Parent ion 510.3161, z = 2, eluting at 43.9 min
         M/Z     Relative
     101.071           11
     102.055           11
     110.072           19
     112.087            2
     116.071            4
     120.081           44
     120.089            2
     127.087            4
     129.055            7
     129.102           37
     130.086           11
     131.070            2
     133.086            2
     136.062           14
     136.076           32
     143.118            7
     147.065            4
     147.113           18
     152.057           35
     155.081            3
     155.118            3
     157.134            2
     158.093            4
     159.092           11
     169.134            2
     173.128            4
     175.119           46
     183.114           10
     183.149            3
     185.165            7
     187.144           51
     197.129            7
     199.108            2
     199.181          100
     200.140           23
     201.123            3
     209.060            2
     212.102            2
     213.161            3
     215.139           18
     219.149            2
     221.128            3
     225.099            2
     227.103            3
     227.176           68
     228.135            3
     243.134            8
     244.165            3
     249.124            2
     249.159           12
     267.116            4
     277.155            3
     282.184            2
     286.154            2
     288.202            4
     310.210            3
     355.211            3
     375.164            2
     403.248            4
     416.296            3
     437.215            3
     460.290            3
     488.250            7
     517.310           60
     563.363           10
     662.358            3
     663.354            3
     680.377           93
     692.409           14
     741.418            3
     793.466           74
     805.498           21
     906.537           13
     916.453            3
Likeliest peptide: LTLEFKIR [99%]
Mods: none
Calculated mass: 1018.6175 Da
Protein: Kinesin-like protein KIF20B (KIF20B, Q96Q89)
Residues: 595-602
Species: Homo sapiens
Peak assignments:
m/z 102.06: Imm-E
m/z 112.09: Imm-R-NH3
m/z 120.08: Imm-F
m/z 158.09: y1-NH3
m/z 175.12: y1
m/z 187.14: a2
m/z 197.13: b2-H2O
m/z 215.14: b2
m/z 282.18: y4++
m/z 288.20: y2
m/z 310.21: b3-H2O
m/z 403.25: y6++
m/z 416.30: y3
m/z 563.36: y4
m/z 692.41: y5
m/z 805.50: y6
m/z 906.54: y7

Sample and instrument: organism=Homo sapiens. Proteins were proteolysed with trypsin. Spectra were acquired by HCD fragmentation; the instrument was Q Exactive.